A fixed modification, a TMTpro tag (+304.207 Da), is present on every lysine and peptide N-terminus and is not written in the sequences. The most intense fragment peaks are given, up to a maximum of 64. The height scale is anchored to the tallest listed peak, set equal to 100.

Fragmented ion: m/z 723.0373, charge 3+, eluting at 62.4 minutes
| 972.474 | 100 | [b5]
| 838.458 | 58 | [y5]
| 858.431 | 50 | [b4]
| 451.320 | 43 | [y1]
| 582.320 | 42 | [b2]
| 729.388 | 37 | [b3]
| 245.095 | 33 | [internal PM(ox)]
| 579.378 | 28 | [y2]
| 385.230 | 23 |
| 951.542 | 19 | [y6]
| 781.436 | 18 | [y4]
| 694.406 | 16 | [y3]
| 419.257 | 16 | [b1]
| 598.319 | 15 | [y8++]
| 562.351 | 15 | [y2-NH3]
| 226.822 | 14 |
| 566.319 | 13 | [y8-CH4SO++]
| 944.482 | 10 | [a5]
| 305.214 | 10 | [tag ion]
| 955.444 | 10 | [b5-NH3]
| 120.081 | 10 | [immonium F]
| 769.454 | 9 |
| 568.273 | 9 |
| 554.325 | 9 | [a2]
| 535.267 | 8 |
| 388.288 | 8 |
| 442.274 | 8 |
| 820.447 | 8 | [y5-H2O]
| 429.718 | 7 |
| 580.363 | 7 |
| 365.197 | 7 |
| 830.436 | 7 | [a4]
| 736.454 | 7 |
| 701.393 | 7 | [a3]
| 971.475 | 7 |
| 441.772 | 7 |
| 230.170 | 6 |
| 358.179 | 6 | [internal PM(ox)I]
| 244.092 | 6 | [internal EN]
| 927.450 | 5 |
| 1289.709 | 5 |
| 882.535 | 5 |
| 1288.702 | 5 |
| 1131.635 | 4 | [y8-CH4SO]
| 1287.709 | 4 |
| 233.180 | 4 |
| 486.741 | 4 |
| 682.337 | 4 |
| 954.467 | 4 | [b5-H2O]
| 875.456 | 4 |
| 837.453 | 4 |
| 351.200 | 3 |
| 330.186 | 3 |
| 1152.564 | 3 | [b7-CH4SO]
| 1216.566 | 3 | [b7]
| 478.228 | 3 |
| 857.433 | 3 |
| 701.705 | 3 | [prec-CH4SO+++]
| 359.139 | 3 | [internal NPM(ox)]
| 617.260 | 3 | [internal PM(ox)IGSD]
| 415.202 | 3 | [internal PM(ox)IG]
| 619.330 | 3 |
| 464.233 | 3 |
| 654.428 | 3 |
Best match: NYFENPM(ox)IGSDQK, probability 0.99
Modified residues: oxidation on M7; Elemental formula: C83[13C]14H149N19[15N]4O30S; Calculated monoisotopic mass: 2166.0913 Da; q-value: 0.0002; Protein: ATP synthase subunit delta (atpH, Q6MGM4); Position in protein: 46-58; Protein's organism: Bdellovibrio bacteriovorus; Measured neutral mass: 2166.090 Da

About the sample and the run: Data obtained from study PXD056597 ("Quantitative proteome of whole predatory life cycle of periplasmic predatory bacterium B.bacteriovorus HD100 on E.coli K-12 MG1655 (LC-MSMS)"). Organism: Bdellovibrio bacteriovorus HD100. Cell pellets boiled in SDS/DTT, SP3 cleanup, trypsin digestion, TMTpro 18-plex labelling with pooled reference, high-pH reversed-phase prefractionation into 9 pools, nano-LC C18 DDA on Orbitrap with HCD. Experimental condition: strain: HD100 and K-12 MG1655; material: cell pellet; genotype: wild type; medium: Ca/HEPES buffer. For digestion, trypsin was used. Data acquired on Orbitrap Fusion Lumos.